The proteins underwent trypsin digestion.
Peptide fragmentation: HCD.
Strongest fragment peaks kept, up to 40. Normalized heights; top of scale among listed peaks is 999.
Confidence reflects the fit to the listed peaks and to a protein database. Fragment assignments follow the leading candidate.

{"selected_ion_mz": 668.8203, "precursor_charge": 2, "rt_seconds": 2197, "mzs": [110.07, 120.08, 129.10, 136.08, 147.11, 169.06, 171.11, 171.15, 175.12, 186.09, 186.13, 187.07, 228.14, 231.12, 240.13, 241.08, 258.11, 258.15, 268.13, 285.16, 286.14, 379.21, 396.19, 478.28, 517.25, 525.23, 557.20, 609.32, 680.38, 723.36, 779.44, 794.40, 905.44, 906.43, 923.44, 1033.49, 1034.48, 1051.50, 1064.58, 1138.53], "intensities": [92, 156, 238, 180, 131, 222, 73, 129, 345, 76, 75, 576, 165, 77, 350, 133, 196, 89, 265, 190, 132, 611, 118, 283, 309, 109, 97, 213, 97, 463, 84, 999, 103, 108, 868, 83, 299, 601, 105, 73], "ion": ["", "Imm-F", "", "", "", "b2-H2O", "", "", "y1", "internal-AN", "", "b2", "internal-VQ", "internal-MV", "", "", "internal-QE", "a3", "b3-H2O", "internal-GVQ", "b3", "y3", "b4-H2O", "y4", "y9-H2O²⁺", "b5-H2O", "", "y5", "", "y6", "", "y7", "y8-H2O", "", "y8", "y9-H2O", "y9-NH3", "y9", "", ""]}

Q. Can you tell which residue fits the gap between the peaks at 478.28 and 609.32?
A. Subtraction gives 131.04, which matches the residue mass of methionine (M) (131.04).

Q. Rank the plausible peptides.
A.
1) EGVQEANMVGFR [99%]

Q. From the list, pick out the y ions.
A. y1, y3, y4, y5, y6, y7, y8 and y9.

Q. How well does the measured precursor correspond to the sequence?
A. With a calculated m/z of 668.8193, the error comes to +1.4 ppm.

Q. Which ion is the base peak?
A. m/z 794.40: y7, the last 7 residues (ANMVGFR), charge 1+.

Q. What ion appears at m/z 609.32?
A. m/z 609.32 is identified as y5, representing the last 5 residues (MVGFR), charge 1+.